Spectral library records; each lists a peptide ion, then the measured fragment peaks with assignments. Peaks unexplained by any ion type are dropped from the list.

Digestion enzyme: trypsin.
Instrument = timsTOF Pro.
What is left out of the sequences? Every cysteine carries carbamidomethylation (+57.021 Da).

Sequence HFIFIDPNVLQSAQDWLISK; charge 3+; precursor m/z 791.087
moz = 285.133; abundance = 0.253; assignment = b2
moz = 398.217; abundance = 0.198; assignment = b3
moz = 460.313; abundance = 0.271; assignment = y4
moz = 492.744; abundance = 0.271; assignment = b8^2
moz = 533.776; abundance = 0.120; assignment = b9-NH3^2
moz = 542.283; abundance = 0.385; assignment = b9^2
moz = 545.285; abundance = 0.168; assignment = b4
moz = 658.371; abundance = 0.354; assignment = b5
moz = 773.395; abundance = 1.000; assignment = b6
moz = 960.521; abundance = 0.374; assignment = y8
moz = 984.492; abundance = 0.456; assignment = b8
moz = 1047.543; abundance = 0.552; assignment = y9
moz = 1083.555; abundance = 0.929; assignment = b9
moz = 1158.581; abundance = 0.337; assignment = y10-NH3
moz = 1175.609; abundance = 0.146; assignment = y10
moz = 1176.611; abundance = 0.166; assignment = y10 isotope
Match probability: 98%

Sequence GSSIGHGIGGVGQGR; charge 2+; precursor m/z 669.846
moz = 345.181; abundance = 0.018; assignment = b4
moz = 417.222; abundance = 0.033; assignment = y4
moz = 497.759; abundance = 0.095; assignment = y11^2
moz = 545.796; abundance = 0.027; assignment = y12-NH3^2
moz = 573.310; abundance = 0.029; assignment = y6
moz = 589.312; abundance = 0.019; assignment = y13-NH3^2
moz = 596.274; abundance = 0.073; assignment = b7
moz = 630.330; abundance = 0.304; assignment = y7
moz = 641.336; abundance = 0.068; assignment = y14^2
moz = 660.841; abundance = 0.079; assignment = parent-H2O^2
moz = 661.334; abundance = 0.304; assignment = parent-NH3^2
moz = 681.364; abundance = 0.038; assignment = a8
moz = 709.361; abundance = 0.057; assignment = b8
moz = 743.413; abundance = 0.141; assignment = y8
moz = 748.373; abundance = 0.019; assignment = b9-H2O
moz = 783.406; abundance = 0.021; assignment = y9-NH3
moz = 800.434; abundance = 0.542; assignment = y9
moz = 922.478; abundance = 0.037; assignment = b11
moz = 937.489; abundance = 0.175; assignment = y10
moz = 994.512; abundance = 0.266; assignment = y11
moz = 1194.631; abundance = 0.069; assignment = y13
moz = 1338.682; abundance = 1.000; assignment = parent
Match probability: 99%

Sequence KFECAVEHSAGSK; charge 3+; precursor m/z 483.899
moz = 362.203; abundance = 0.086; assignment = y4
moz = 431.224; abundance = 0.054; assignment = y5-H2O
moz = 437.146; abundance = 0.076; assignment = int. FEC
moz = 449.234; abundance = 0.338; assignment = y5
moz = 508.184; abundance = 0.080; assignment = int. FECA
moz = 565.241; abundance = 0.096; assignment = b4
moz = 568.285; abundance = 0.060; assignment = y6-H2O
moz = 586.293; abundance = 0.414; assignment = y6
moz = 619.254; abundance = 0.084; assignment = b5-NH3
moz = 636.282; abundance = 0.284; assignment = b5
moz = 697.326; abundance = 0.161; assignment = y7-H2O
moz = 707.354; abundance = 0.055; assignment = a6
moz = 715.335; abundance = 0.439; assignment = y7
moz = 735.344; abundance = 0.161; assignment = b6
moz = 814.405; abundance = 0.218; assignment = y8
moz = 864.391; abundance = 0.226; assignment = b7
moz = 867.430; abundance = 0.052; assignment = y9-H2O
moz = 885.441; abundance = 0.233; assignment = y9
moz = 1001.450; abundance = 0.086; assignment = b8
moz = 1028.453; abundance = 0.080; assignment = y10-NH3
moz = 1045.472; abundance = 0.492; assignment = y10
moz = 1156.505; abundance = 0.273; assignment = y11-H2O
moz = 1174.514; abundance = 0.273; assignment = y11
moz = 1216.542; abundance = 0.159; assignment = b11
moz = 1285.559; abundance = 0.167; assignment = b12-H2O
moz = 1303.575; abundance = 0.231; assignment = b12
moz = 1321.585; abundance = 0.731; assignment = y12
moz = 1449.677; abundance = 1.000; assignment = parent
Match probability: 99%

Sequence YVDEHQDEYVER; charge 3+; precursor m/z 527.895
moz = 304.159; abundance = 0.499; assignment = y2
moz = 382.137; abundance = 0.164; assignment = int. DEH
moz = 403.224; abundance = 0.170; assignment = y3
moz = 538.239; abundance = 0.554; assignment = y8^2
moz = 566.290; abundance = 0.513; assignment = y4
moz = 651.769; abundance = 0.170; assignment = y10-NH3^2
moz = 660.280; abundance = 0.273; assignment = y10^2
moz = 695.333; abundance = 0.715; assignment = y5
moz = 701.295; abundance = 0.217; assignment = y11-NH3^2
moz = 709.809; abundance = 0.455; assignment = y11^2
moz = 810.359; abundance = 1.000; assignment = y6
moz = 921.401; abundance = 0.264; assignment = y7-NH3
moz = 938.417; abundance = 0.880; assignment = y7
moz = 1075.467; abundance = 0.182; assignment = y8
Match probability: 99%